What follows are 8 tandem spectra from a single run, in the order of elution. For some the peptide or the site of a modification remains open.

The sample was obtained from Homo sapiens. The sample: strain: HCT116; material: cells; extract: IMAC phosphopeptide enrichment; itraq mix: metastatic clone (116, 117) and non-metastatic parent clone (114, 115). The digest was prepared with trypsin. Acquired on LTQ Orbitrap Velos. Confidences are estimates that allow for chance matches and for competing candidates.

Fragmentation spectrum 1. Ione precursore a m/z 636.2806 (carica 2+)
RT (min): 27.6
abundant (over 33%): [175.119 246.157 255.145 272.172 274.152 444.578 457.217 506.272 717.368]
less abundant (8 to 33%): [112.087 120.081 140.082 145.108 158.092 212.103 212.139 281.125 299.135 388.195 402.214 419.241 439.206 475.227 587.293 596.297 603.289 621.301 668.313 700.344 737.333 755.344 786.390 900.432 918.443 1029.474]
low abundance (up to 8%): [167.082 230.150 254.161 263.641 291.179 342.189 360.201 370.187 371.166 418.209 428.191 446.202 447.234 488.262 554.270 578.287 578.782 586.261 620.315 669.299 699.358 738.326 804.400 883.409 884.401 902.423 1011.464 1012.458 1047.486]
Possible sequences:
- [+144.1021]-ENS[+79.9663]PNSFPR 0.99
Peaks accounted for: b3-H3PO4 457.217, y2-NH3 255.145, y6 717.368, y4 506.272, b1 274.152, y2 272.172, a1 246.157, y1 175.119, cleaved tag 145.108, b2 388.195, y8-H3PO4 900.432, precursor-H3PO4²⁺ 587.293, immonium F 120.081, y7-H3PO4 786.390, y1-NH3 158.092, y3 419.241, internal PNS 299.135, internal PNS-H2O 281.125, y6-NH3 700.344, y5-NH3 603.289, y3-NH3 402.214, b6-H3PO4 755.344, internal PN 212.103, immonium R-NH3 112.087, b5-H3PO4 668.313, y4-H2O 488.262, y6-H2O 699.358, y5 620.315, a2 360.201, y2-H2O 254.161, b2-H2O 370.187, b4-H3PO4 554.270, b2-NH3 371.166, internal PNSF 446.202

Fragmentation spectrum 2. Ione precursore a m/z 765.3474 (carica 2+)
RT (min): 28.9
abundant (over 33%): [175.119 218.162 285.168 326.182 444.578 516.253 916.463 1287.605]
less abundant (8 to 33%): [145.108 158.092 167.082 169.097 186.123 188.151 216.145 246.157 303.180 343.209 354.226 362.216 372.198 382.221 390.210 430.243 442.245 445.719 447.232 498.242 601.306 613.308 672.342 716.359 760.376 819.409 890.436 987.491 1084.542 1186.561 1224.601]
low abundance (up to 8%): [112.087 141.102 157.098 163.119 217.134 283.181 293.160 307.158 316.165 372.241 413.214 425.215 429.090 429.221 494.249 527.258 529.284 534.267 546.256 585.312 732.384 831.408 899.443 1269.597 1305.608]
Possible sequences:
- [+144.1021]-TGSGS[+79.9663]PFAGNSPAR 0.98
Peaks accounted for: b2-H2O 285.168, b5-H3PO4 516.253, y9 916.463, y1 175.119, a1 218.162, y3-NH3 326.182, cleaved tag 145.108, b1 246.157, y6 601.306, y7 672.342, y3 343.209, b3-H2O 372.198, a3 362.216, y4 430.243, b3 390.210, y8 819.409, precursor-H3PO4²⁺ 716.359, b6-H3PO4 613.308, b7-H3PO4 760.376, b12-H3PO4 1186.561, b4 447.232, y1-NH3 158.092, b2 303.180, internal PA 169.097, b4-H2O 429.221, y4-NH3 413.214, y5-NH3 527.258, internal PA-CO 141.102, y9-NH3 899.443, internal PFA 316.165, b8-H3PO4 831.408, immonium R-NH3 112.087

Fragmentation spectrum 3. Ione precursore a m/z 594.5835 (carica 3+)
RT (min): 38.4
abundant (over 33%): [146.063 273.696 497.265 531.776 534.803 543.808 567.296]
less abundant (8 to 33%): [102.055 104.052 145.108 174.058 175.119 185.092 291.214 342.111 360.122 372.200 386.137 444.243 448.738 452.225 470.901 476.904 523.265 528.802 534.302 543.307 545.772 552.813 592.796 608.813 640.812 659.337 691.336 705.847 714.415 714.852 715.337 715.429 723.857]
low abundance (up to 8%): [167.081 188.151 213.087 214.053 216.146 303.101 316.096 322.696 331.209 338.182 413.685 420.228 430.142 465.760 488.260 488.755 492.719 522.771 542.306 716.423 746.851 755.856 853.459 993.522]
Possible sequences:
- [+42.0106]-METM[+15.9949]AS[+79.9663]PGK[+144.1021]DNYR 0.99
Peaks accounted for: y7²⁺ 497.265, y9-H3PO4²⁺ 567.296, y8-H3PO4²⁺ 531.776, a1 146.063, y3 452.225, b1 174.058, y1 175.119, immonium M 104.052, immonium E 102.055, y11-H3PO4²⁺ 691.336, y6²⁺ 448.738, cleaved tag 145.108, y10-H3PO4²⁺ 640.812, b3-H2O 386.137, y7 993.522, b2 303.101, internal PGK[+144.1021]D 542.306, y12-H3PO4²⁺ 755.856, y5²⁺ 420.228, y7-NH3²⁺ 488.755, y7-H2O²⁺ 488.260, y2 338.182

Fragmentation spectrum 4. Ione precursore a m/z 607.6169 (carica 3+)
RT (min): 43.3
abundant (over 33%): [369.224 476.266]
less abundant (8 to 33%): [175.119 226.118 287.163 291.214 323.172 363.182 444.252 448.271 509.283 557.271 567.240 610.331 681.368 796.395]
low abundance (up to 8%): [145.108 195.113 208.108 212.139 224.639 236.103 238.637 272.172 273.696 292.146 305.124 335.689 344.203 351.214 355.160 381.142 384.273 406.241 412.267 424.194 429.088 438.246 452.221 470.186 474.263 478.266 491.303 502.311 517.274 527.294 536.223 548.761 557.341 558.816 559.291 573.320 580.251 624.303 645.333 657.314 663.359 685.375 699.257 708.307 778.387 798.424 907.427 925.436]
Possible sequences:
- [+144.1021]-M[+15.9949]ALPPQEDATAS[+79.9663]PPR 0.99
Peaks accounted for: b3 476.266, y3 369.224, y5-H3PO4 509.283, y6-H3PO4 610.331, b2 363.182, y10-H2O²⁺ 567.240, a3 448.271, y7-H3PO4 681.368, internal PPQ 323.172, y8-H3PO4 796.395, y1 175.119, internal PQ 226.118, y4-H3PO4 438.246, b3-CH4SO 412.267, y9-H3PO4 925.436, b4 573.320, cleaved tag 145.108, y6 708.307, internal PQED 470.186, y2 272.172, internal PP 195.113, b1 292.146, internal PQE 355.160, y3-H2O 351.214, b6 798.424, y12-H3PO4²⁺ 624.303, y4 536.223

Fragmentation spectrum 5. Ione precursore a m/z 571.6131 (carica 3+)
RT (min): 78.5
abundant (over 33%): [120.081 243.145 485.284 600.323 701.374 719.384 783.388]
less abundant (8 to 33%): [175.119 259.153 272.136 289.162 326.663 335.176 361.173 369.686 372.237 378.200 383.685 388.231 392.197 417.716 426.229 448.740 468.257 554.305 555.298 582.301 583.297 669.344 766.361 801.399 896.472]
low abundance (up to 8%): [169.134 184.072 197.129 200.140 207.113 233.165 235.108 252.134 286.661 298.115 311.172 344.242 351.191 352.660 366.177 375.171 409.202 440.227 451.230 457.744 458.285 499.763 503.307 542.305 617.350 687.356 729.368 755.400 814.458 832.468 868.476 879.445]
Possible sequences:
- [+144.1021]-NLNNSNLFS[+79.9663]PVNR 0.75
- [+144.1021]-NLNNS[+79.9663]NLFSPVNR 0.25
Localization is not certain.
Peaks accounted for for the first candidate: y4 485.284, b6-H2O 783.388, immonium F 120.081, b4 600.323, y6-H3PO4 701.374, y4²⁺ 243.145, b5-H2O 669.344, y5-H3PO4 554.305, y1 175.119, y3 388.231, b2 372.237, y2 289.162, b1 259.153, y2-NH3 272.136, b6 801.399, b4-NH3 583.297, b7-H2O 896.472, internal PV-CO 169.134, y6-H3PO4²⁺ 351.191, b5 687.356, y7-H3PO4 814.458, internal PVN 311.172, a3 458.285, internal PV 197.129, a2 344.242

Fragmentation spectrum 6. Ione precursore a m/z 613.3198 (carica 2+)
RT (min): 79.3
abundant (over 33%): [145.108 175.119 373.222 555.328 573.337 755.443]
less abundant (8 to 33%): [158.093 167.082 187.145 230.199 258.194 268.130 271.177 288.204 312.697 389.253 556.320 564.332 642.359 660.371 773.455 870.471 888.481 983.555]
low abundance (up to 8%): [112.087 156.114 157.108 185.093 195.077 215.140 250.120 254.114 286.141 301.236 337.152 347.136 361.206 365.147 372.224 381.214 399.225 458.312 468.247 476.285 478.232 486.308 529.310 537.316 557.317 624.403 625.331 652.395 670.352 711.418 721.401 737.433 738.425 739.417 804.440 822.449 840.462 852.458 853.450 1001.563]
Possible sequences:
- [+144.1021]-IDIS[+79.9663]PSTLR 0.99
Peaks accounted for: y5 573.337, b2 373.222, y7-H3PO4 755.443, y1 175.119, cleaved tag 145.108, b4-H3PO4 555.328, y8-H3PO4 870.471, y6-H3PO4 642.359, b1 258.194, y1-NH3 158.093, precursor-H3PO4²⁺ 564.332, y2 288.204, a1 230.199, y2-NH3 271.177, internal PST-H2O 268.130, internal PS-H2O 167.082, internal TL-CO 187.145, y3 389.253, internal PST 286.141, b3 486.308, internal TL 215.140, y3-NH3 372.224, a3 458.312, y4 476.285, b6-H3PO4 739.417, immonium R-NH3 112.087, b7-H3PO4 840.462, internal PS 185.093, y1-H2O 157.108, internal PSTL 399.225

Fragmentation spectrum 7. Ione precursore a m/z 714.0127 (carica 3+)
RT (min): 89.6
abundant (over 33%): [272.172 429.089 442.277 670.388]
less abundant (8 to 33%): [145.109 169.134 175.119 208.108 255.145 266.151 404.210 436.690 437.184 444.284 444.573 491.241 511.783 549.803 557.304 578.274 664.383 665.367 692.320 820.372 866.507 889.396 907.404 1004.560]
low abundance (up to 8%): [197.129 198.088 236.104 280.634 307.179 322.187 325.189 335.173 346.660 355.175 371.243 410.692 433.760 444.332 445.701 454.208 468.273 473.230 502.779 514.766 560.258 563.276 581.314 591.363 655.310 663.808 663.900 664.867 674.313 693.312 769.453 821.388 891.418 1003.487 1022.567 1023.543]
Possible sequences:
- [+144.1021]-AGMSSNQSISS[+79.9663]PVLDAVPR 0.90
- [+144.1021]-AGMSSNQSIS[+79.9663]SPVLDAVPR 0.05
Localization is not certain.
Peaks accounted for for the first candidate: y2 272.172, y6 670.388, y4 442.277, b8-H2O 889.396, y5 557.304, y8 866.507, b6 692.320, b4 491.241, b3 404.210, b8 907.404, y1 175.119, b7 820.372, internal PV-CO 169.134, b5 578.274, cleaved tag 145.109, y10-H3PO4²⁺ 511.783, y2-NH3 255.145, y7 769.453, b5-H2O 560.258, b6 M+1 693.312, y9-H3PO4²⁺ 468.273, y3 371.243, y8²⁺ 433.760, y10-H3PO4 1022.567, internal PV 197.129, b6-H2O 674.313, b7 M+1 821.388, b4-H2O 473.230

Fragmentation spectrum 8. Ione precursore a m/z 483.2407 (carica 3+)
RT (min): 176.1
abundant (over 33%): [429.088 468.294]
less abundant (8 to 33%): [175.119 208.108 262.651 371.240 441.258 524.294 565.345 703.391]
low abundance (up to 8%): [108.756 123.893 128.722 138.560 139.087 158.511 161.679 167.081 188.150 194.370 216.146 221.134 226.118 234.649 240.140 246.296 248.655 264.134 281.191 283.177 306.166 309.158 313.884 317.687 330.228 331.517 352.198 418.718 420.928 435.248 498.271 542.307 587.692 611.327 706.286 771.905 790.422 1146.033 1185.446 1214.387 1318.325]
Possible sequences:
- [+144.1021]-APQTSSS[+79.9663]PPPVR 0.70
- [+144.1021]-APQTS[+79.9663]SSPPPVR 0.15
- [+144.1021]-APQT[+79.9663]SSSPPPVR 0.05
Localization is not certain.
Peaks accounted for for the first candidate: y4 468.294, y3 371.240, b3 441.258, y5 565.345, b4-H2O 524.294, y1 175.119, y5²⁺ 283.177, b1 216.146, b5-H2O 611.327, y6-H3PO4²⁺ 317.687, y4²⁺ 234.649, b4 542.307, a1 188.150